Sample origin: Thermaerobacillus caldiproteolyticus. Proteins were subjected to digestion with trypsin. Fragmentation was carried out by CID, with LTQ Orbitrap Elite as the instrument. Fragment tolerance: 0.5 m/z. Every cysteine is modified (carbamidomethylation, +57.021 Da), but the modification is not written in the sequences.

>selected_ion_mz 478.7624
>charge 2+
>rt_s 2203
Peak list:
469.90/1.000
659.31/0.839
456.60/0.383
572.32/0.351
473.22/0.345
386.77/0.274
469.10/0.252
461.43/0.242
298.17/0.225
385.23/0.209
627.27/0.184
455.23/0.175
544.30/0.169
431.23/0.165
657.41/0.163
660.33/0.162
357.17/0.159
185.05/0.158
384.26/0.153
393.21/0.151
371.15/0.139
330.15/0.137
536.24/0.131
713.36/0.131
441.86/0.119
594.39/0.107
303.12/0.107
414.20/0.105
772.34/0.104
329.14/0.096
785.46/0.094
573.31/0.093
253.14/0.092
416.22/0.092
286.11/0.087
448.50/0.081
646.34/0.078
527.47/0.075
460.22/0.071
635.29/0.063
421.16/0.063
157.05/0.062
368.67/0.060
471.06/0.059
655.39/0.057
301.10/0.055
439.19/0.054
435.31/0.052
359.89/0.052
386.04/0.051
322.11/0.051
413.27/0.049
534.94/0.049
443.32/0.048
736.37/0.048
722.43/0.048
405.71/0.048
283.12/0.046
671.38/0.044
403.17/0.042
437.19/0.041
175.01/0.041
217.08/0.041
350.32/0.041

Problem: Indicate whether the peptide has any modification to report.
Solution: None to report.

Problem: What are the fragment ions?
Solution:
175.01 y1 +R
329.14 y3 +PG
416.22 y4 +S
473.22 y5 +G
572.32 y6 +V
671.38 y7 +V
286.11 b3 +IGD
385.23 b4 +V
157.05 y1-H2O
455.23 y5-H2O
357.17 a4
469.90 parent-H2O^2
386.04 b4 iso1
573.31 y6 iso1

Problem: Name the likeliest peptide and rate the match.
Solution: {"IGDVVGSPGR": "99%"}

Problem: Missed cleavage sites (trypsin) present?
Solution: No, none.

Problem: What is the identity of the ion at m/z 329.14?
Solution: m/z 329.14 represents y3, namely the last 3 residues (PGR), charge 1+.

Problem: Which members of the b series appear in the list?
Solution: b3 and b4.

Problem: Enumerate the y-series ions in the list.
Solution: y1, y3, y4, y5, y6 and y7.